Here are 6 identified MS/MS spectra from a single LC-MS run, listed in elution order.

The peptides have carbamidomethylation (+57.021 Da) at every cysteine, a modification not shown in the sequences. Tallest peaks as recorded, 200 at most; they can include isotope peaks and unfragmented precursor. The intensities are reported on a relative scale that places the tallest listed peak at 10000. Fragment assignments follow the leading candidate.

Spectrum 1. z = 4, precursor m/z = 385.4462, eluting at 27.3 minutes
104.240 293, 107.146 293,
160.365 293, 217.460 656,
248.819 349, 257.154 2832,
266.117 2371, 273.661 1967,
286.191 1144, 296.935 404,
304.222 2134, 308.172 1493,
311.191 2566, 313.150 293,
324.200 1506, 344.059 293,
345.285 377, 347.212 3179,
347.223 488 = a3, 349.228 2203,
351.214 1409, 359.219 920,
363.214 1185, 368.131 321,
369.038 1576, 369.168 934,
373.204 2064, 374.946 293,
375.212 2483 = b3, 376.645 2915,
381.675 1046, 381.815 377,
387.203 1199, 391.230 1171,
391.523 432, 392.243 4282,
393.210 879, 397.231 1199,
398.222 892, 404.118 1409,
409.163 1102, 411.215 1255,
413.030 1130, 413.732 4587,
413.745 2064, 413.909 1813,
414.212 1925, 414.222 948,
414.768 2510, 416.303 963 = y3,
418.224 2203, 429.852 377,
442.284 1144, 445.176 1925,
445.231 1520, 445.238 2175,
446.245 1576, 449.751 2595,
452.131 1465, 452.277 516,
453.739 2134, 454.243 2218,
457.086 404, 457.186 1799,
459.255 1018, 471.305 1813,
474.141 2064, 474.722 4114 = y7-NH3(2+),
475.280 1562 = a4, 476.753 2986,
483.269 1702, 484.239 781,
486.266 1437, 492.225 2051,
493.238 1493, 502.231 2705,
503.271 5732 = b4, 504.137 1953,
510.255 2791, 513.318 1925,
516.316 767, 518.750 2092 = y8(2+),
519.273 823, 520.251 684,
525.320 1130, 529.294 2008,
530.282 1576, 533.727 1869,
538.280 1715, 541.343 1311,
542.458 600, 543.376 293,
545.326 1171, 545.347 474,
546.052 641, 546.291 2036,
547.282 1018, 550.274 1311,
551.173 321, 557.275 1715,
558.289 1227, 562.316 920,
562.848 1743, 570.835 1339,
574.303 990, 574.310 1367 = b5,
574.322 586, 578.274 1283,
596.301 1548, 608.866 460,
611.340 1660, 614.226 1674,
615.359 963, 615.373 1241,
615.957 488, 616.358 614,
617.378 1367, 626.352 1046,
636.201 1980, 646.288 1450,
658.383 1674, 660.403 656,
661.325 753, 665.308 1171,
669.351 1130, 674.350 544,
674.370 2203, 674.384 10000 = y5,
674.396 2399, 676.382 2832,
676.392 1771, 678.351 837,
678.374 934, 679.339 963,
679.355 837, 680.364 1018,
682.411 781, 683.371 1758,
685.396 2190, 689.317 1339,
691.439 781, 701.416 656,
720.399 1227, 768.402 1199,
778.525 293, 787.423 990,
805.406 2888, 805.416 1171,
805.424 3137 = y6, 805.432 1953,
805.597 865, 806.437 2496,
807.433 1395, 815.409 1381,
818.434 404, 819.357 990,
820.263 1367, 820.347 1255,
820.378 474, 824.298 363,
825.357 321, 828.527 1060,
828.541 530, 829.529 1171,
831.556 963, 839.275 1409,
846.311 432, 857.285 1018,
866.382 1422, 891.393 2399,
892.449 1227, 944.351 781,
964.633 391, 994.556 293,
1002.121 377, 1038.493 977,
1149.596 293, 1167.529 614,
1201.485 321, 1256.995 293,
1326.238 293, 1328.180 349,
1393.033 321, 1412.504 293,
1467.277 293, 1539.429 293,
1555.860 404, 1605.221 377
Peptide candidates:
  ARFQACMEEIRK | 90%
Mods: only the fixed ones; Protein's organism: Candidatus Lokiarchaeum

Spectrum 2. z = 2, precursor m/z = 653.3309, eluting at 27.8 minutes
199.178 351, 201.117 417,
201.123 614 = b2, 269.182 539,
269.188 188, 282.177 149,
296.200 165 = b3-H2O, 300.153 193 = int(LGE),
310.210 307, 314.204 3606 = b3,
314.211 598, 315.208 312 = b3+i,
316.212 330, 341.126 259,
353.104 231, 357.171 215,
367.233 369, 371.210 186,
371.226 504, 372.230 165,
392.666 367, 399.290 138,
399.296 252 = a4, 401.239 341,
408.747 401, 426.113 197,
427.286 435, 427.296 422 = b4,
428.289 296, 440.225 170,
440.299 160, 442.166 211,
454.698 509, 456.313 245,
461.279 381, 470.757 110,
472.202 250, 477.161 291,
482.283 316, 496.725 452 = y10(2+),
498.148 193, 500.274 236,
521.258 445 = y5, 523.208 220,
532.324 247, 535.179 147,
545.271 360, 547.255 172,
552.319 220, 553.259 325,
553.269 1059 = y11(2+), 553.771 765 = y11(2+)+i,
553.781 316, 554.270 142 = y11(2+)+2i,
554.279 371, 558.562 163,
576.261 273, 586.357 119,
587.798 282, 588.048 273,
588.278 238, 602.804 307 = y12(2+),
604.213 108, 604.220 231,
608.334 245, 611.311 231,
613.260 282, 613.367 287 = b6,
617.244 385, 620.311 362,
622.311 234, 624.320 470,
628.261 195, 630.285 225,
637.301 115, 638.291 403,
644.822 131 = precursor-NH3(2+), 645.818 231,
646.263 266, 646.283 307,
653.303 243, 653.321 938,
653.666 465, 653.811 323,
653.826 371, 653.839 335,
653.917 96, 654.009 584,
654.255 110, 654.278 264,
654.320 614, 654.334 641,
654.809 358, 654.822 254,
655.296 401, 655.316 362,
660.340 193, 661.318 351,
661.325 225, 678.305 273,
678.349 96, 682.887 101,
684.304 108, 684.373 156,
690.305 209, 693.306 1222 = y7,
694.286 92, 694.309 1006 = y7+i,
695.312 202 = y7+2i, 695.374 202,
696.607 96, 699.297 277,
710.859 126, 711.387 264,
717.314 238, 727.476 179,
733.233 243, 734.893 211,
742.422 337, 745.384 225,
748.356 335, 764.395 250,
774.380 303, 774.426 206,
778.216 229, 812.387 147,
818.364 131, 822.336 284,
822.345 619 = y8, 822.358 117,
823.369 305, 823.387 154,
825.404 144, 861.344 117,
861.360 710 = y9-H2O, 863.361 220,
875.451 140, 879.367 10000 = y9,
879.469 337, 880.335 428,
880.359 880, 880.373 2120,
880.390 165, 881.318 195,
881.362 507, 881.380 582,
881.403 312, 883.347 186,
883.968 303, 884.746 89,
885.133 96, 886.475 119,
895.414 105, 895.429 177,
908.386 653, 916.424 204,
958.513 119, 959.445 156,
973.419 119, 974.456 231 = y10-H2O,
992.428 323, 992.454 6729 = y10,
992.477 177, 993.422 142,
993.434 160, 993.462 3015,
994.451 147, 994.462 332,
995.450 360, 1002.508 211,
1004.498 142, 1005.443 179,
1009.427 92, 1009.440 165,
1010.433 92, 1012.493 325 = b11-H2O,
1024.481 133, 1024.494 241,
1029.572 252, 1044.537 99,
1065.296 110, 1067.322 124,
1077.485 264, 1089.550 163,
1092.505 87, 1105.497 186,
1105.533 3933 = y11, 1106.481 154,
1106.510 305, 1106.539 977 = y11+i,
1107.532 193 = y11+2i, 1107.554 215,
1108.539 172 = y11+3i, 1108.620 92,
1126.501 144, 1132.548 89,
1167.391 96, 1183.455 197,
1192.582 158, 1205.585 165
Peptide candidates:
  TVILGEGDSSAEK | 99%
Mods: none; Protein's organism: Candidatus Lokiarchaeum

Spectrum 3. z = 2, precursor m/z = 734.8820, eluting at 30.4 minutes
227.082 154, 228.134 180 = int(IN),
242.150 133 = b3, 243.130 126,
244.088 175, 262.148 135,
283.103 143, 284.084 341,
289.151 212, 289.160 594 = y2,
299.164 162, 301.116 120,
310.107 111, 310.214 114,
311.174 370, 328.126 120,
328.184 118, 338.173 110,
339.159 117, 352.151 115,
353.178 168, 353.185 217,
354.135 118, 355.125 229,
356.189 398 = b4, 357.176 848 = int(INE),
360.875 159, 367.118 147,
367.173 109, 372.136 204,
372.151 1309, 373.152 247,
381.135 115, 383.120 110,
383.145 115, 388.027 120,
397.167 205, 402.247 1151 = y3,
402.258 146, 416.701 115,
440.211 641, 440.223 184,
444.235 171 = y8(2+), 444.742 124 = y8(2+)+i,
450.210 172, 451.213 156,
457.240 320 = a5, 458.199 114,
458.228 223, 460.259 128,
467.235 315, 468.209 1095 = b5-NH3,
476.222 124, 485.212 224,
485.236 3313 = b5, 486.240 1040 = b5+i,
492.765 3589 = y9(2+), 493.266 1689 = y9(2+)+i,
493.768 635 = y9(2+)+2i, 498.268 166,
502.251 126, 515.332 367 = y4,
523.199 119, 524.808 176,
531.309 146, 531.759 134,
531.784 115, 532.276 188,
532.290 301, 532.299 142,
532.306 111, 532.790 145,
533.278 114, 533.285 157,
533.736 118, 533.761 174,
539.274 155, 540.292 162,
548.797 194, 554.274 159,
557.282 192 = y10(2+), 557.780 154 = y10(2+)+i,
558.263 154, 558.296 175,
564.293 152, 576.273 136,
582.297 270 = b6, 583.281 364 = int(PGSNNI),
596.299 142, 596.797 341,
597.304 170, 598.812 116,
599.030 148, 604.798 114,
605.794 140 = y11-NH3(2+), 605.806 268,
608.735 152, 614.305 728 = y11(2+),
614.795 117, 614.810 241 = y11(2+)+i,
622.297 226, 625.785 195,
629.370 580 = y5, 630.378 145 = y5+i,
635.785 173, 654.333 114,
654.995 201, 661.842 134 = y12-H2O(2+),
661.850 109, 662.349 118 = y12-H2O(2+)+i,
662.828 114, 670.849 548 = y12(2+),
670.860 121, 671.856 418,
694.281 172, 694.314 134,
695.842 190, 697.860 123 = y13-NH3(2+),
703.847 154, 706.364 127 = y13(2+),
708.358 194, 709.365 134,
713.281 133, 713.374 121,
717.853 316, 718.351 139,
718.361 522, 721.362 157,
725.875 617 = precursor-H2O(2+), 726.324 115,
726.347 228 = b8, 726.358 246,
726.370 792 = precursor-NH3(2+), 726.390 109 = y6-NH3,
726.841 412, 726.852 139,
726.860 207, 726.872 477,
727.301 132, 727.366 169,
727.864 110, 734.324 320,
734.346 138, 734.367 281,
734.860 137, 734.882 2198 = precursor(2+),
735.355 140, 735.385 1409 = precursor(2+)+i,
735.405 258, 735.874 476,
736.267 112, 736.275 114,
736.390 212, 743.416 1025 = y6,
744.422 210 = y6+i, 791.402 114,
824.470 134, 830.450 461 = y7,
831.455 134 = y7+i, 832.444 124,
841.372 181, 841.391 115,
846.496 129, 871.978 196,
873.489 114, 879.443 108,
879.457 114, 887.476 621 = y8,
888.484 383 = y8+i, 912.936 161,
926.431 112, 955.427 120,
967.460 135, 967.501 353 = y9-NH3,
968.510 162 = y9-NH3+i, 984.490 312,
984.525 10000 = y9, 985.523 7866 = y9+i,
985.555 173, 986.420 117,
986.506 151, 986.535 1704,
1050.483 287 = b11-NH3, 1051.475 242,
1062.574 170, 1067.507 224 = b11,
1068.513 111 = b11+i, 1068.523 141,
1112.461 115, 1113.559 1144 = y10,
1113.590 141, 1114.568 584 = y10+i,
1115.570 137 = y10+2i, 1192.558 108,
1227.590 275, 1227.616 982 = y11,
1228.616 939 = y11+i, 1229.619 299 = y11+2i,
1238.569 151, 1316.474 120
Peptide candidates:
  GAINEPGSNNIINR | 99%
Mods: none; Protein's organism: Candidatus Lokiarchaeum

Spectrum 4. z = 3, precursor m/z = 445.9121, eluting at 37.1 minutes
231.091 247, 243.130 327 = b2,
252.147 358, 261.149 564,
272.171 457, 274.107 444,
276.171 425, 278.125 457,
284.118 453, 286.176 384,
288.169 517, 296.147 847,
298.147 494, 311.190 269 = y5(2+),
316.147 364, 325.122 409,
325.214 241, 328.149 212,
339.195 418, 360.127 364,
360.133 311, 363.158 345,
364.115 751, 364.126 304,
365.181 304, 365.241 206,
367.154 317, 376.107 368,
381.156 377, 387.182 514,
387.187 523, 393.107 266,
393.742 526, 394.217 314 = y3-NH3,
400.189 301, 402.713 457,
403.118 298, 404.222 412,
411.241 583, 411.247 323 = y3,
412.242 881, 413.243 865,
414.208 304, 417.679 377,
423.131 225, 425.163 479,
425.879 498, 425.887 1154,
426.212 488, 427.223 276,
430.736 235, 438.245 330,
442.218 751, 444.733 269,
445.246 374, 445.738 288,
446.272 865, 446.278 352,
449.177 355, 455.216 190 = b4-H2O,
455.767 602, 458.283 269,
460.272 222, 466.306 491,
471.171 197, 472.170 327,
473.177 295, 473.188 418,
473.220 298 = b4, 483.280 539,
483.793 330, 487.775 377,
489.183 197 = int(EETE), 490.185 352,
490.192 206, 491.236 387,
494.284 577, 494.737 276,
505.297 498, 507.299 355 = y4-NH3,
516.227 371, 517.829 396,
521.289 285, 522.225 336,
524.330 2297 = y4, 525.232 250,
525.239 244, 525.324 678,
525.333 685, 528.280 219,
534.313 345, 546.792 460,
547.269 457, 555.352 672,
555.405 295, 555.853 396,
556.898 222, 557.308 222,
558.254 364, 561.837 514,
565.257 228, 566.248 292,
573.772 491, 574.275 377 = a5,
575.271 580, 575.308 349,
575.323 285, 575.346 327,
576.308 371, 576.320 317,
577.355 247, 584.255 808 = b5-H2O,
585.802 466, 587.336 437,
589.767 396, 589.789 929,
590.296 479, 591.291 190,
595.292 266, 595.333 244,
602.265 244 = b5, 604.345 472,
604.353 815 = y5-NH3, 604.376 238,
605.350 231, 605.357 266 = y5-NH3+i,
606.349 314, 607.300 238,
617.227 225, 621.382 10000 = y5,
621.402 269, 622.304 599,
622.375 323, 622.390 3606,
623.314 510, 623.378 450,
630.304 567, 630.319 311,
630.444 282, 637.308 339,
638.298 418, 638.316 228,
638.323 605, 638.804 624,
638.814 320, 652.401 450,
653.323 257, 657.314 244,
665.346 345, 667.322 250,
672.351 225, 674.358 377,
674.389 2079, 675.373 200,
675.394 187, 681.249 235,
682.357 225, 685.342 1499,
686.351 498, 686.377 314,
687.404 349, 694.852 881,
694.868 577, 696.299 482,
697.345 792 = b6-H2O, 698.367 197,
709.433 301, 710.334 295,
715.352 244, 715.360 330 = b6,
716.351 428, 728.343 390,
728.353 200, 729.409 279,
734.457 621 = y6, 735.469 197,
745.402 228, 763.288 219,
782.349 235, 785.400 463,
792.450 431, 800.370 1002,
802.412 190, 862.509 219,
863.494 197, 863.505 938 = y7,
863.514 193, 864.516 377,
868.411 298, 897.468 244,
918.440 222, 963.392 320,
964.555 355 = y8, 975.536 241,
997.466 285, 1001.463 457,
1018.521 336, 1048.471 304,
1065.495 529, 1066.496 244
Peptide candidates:
  LEETEIPLVHR | 99%
Mods: none; Protein's organism: Candidatus Lokiarchaeum

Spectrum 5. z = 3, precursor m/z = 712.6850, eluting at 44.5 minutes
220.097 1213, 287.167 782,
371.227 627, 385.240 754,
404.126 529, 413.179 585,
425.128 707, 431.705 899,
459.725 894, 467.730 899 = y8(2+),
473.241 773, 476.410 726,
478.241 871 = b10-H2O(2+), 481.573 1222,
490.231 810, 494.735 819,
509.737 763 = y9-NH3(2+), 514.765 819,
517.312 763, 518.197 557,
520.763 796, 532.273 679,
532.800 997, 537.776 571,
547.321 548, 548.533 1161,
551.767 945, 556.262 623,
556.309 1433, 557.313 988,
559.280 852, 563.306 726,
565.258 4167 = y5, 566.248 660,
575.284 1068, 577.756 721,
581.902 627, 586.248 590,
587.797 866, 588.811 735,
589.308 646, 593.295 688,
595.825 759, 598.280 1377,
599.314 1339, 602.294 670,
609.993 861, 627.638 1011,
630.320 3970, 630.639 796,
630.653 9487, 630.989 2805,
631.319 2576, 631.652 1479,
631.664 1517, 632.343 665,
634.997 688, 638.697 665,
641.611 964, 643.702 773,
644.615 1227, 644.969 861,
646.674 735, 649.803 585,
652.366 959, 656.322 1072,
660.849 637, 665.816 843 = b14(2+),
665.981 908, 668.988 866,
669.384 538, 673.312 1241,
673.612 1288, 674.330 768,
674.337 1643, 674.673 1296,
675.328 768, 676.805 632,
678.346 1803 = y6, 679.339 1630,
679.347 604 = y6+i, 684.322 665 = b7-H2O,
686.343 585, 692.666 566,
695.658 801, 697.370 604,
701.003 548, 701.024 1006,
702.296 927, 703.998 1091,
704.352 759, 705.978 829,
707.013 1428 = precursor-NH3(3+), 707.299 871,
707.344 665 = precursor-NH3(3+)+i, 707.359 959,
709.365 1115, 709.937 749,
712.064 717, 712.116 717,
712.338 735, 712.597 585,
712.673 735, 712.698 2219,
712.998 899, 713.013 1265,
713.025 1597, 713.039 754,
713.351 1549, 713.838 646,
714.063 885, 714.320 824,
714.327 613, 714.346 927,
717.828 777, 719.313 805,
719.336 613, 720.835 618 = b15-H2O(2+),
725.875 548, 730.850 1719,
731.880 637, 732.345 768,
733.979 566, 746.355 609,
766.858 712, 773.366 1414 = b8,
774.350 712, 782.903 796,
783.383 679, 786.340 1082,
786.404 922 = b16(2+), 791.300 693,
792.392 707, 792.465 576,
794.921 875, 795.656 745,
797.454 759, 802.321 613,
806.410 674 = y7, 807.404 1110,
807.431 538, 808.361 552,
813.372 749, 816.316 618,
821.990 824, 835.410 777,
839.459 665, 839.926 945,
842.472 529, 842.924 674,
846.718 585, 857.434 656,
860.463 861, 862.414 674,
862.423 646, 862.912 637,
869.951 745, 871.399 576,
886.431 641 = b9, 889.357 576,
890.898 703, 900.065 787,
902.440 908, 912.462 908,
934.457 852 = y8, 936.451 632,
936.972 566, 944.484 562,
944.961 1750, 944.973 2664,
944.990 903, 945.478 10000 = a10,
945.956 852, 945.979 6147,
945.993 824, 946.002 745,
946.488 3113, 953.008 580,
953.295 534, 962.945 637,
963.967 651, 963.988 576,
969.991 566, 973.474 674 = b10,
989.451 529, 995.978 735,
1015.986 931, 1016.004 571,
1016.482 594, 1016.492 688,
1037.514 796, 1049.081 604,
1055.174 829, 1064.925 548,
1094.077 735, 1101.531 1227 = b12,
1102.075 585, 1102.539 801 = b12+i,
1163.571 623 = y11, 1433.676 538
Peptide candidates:
  GYHGSSLALSGATQQIGMAMR | 90%
Mods: none; Protein's organism: Candidatus Lokiarchaeum

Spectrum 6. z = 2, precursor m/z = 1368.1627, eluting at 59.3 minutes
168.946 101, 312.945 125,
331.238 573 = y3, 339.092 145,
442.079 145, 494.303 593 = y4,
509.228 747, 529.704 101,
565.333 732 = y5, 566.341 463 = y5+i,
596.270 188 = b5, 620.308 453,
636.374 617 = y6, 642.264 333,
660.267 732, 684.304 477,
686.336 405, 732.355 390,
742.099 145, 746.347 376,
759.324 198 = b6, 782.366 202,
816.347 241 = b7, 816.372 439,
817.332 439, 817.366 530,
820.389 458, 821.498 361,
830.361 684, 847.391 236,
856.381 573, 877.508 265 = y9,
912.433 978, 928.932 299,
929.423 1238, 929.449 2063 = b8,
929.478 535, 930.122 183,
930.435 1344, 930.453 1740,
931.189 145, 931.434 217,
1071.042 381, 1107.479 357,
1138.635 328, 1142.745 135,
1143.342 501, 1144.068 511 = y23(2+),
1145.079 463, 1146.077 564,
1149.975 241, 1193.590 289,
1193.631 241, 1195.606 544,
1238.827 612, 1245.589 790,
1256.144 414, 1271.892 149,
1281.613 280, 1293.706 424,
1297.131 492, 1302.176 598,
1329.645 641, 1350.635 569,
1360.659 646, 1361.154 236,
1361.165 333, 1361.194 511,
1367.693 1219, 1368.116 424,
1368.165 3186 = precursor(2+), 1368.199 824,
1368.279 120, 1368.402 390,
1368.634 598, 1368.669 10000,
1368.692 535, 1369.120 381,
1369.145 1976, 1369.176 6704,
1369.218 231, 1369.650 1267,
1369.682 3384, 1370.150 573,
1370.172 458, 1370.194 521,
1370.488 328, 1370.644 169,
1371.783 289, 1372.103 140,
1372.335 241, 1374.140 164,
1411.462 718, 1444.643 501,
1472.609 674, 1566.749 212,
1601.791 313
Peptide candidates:
  VFSDFYGIPEDTATGSGNGALAAYLAK | 90%
Mods: none; Protein's organism: Candidatus Lokiarchaeum

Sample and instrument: The analysed material came from Candidatus Lokiarchaeum ossiferum. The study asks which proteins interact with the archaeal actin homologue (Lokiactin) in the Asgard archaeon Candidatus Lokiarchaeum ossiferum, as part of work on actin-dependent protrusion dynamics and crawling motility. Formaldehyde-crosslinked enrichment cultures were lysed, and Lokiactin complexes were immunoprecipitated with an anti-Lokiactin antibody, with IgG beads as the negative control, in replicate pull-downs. Recorded for this sample: material: formaldehyde-crosslinked cell lysate; treatment: IgG beads (control); extract: immunoprecipitation, on-bead digest. Digested with trypsin. Acquired on timsTOF HT.